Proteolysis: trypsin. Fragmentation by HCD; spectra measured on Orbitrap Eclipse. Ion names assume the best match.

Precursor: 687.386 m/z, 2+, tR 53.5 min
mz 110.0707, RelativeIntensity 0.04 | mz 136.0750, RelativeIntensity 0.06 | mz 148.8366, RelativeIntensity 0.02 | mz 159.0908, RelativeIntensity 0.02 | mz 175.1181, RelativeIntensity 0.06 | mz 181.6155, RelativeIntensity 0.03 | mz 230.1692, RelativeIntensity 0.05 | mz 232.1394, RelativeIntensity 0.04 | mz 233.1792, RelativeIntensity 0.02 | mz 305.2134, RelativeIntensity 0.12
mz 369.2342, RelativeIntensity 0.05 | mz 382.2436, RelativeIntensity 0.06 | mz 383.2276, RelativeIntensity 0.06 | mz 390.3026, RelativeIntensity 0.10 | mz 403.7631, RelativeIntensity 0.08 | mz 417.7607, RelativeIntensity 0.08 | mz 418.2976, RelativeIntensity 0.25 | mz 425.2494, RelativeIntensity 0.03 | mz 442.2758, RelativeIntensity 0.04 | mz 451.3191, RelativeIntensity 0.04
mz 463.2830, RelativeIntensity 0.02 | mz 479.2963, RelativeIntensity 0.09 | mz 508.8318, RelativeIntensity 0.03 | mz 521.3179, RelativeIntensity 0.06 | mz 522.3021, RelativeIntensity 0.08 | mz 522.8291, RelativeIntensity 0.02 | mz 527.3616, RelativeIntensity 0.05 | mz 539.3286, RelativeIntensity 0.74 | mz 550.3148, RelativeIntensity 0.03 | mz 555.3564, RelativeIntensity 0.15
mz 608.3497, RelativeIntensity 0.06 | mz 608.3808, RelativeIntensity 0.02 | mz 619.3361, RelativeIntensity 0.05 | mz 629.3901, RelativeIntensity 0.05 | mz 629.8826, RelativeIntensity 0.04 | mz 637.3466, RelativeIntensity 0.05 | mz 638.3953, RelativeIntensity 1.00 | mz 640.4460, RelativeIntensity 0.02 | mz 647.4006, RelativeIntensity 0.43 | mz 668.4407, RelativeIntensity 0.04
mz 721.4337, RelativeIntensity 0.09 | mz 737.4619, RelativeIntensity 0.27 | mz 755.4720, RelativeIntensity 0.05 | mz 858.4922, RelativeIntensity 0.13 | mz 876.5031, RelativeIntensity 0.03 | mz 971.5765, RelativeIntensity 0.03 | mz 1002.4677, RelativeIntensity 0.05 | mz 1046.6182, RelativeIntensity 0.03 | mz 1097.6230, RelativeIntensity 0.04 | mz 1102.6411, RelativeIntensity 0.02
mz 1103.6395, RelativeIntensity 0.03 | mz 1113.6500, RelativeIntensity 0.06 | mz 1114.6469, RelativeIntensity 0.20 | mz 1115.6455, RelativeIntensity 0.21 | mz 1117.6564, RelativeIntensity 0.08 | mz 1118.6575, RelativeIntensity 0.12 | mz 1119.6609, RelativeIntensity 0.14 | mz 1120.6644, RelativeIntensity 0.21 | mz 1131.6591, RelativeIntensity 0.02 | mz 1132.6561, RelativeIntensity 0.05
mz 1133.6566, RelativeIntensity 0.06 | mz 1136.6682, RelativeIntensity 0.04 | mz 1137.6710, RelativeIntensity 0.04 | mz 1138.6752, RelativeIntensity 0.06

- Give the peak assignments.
  y1 +R	175.1181
y2 +G	232.1394
y4 +PL	442.2758
y5 +P	539.3286
b1 +(+304.21)-L	418.2976
b2 +H	555.3564
b3 +L	668.4407
y4-NH3	425.2494
y5-NH3	522.3021
y6-H3PO4	608.3497
y7-H3PO4	721.4337
y8-H3PO4	858.4922
b4-H3PO4	737.4619
b4-H3PO4++	369.2342
b5-H3PO4++	417.7607
b7-H3PO4++	522.8291
a1	390.3026
a2	527.3616
a3	640.4460
precursor-H3PO4++	638.3953
immonium H	110.0707
cleaved tag	305.2134

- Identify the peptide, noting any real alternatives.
  * (+304.21)-LHLS(+79.97)PPLGR [confident, 99%]

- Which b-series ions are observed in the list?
  b1, b2 and b3.

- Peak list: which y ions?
  y1, y2, y4 and y5.

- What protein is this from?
  Microtubule-associated serine/threonine-protein kinase 2 (MAST2, Q6P0Q8), residues 1378 to 1386.